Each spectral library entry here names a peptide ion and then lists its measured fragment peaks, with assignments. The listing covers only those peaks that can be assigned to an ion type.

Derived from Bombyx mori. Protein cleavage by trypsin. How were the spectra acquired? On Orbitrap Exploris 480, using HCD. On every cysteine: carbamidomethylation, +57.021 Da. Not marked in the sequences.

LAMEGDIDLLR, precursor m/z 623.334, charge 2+
157.135 | 539 a(2) / 175.091 | 154 int(AM-CO) / 175.121 | 335 y(1) / 185.130 | 583 b(2)
203.086 | 78 int(AM) / 233.097 | 237 int(ME-CO) / 261.092 | 202 int(ME) / 288.205 | 62 y(2)
316.171 | 72 b(3) / 401.290 | 250 y(3) / 516.319 | 171 y(4) / 629.404 | 349 y(5)
744.430 | 127 y(6) / 801.453 | 1000 y(7) / 912.484 | 141 y(8)-H2O / 930.496 | 825 y(8)
1061.538 | 566 y(9) / 1132.578 | 271 y(10)
Posterior probability: 99%

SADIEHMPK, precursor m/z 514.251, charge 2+
110.072 | 225 H immonium / 129.103 | 209 y(1)-H2O / 130.087 | 124 y(1)-NH3 / 131.082 | 1000 a(2)
147.114 | 169 y(1) / 159.078 | 454 b(2) / 226.156 | 70 y(2)-H2O / 244.167 | 364 y(2)
267.111 | 106 int(EH) / 269.108 | 116 int(HM) / 274.105 | 323 b(3) / 375.209 | 143 y(3)
377.702 | 53 y(6)++ / 380.195 | 93 int(IEH) / 398.152 | 176 int(EHM) / 435.217 | 73 y(7)++
470.734 | 64 y(8)++ / 495.223 | 263 int(DIEH) / 511.237 | 56 int(IEHM) / 512.269 | 115 y(4)
625.297 | 46 a(6) / 641.312 | 172 y(5) / 653.295 | 84 b(6) / 754.397 | 112 y(6)
869.424 | 239 y(7)
Posterior probability: 99%

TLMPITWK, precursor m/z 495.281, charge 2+
104.054 | 167 M immonium / 129.103 | 88 y(1)-H2O / 130.087 | 65 y(1)-NH3 / 147.114 | 132 y(1)
159.093 | 38 W immonium / 183.150 | 58 int(PI-CO) / 187.145 | 1000 a(2) / 197.130 | 49 b(2)-H2O
211.146 | 55 int(PI) / 215.141 | 401 b(2) / 260.141 | 41 int(TW-CO) / 288.137 | 52 int(TW)
294.183 | 74 int(PIT-H2O) / 312.194 | 121 int(PIT) / 322.695 | 53 y(5)++ / 333.195 | 137 y(2)
342.186 | 30 int(LMP) / 434.243 | 206 y(3) / 443.236 | 37 b(4) / 547.327 | 34 y(4)
644.381 | 331 y(5) / 757.410 | 24 y(6)-H2O / 775.424 | 198 y(6)
Posterior probability: 99%

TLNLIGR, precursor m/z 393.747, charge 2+
86.097 | 1000 L/I immonium / 158.093 | 78 y(1)-NH3 / 175.120 | 446 y(1) / 187.145 | 750 a(2)
215.141 | 97 b(2) / 232.142 | 68 y(2) / 345.228 | 92 y(3) / 458.310 | 102 y(4)
555.327 | 63 y(5)-NH3 / 572.356 | 501 y(5)
Posterior probability: 99%